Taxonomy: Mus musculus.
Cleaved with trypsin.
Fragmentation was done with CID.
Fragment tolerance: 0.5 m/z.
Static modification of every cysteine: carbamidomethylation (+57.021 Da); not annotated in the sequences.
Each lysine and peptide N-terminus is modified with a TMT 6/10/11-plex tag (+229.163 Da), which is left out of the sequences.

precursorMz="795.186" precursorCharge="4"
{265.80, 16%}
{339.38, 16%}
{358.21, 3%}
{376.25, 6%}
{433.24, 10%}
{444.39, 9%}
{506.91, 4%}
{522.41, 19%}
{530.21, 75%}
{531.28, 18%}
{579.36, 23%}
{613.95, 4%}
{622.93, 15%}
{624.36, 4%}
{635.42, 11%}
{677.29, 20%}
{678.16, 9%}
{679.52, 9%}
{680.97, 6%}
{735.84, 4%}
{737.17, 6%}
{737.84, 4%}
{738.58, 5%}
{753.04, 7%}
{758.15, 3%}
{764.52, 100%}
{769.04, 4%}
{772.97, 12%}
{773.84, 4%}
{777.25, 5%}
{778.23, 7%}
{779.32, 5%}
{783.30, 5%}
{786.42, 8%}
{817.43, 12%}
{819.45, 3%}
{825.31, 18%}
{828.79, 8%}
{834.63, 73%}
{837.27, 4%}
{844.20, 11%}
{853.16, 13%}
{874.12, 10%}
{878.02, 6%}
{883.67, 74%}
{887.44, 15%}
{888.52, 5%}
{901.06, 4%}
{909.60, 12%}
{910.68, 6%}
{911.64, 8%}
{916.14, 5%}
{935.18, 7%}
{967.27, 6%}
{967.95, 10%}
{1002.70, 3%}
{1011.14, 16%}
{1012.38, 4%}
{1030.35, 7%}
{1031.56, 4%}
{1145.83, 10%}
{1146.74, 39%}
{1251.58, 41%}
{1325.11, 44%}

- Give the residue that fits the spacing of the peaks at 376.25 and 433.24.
  With a residue mass of 57.02, glycine (G) matches the gap of 56.99.

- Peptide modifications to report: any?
  Yes, the peptide has oxidation on M14.

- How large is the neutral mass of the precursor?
  3176.715 Da, where the mass equals 4 times (m/z − 1.00728).

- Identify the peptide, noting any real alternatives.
  SIDIWSVGCILAEM(ox)LSNRPIFPGK [near certain]

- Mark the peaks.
  530.21 is y3 | 1325.11 is b21++ | 1251.58 is b20++ | 579.36 is y8++ | 677.29 is y4 | 522.41 is y7++ | 531.28 is y3 isotope | 265.80 is y3++ | 1011.14 is b16++ | 339.38 is y4++ | 887.44 is y6 | 622.93 is y9++ | 853.16 is y13++ | 772.97 is b12++ | 909.60 is y14++ | 817.43 is y12++ | 844.20 is b5 or y13-H2O++ | 1145.83 is b18++ | 433.24 is y2 | 967.95 is b15++ | 679.52 is y10++ | 444.39 is y6++ | 678.16 is y4 isotope | 753.04 is y11++ | 1030.35 is b7 | 376.25 is y1 | 888.52 is y6 isotope | 837.27 is b13++ | 358.21 is y1-H2O

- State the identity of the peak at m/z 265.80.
  m/z 265.80 is identified as y3++, representing the last 3 residues (PGK), charge 2+.

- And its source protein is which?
  Mitogen-activated protein kinase 1 (Mapk1, P63085), residues 206 to 229 (not unique: other genes encoding it, 2).

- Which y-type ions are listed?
  y1, y2, y3, y4, y6, y7, y8, y9, y10, y11, y12, y13 and y14.

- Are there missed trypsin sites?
  Missed sites: 0.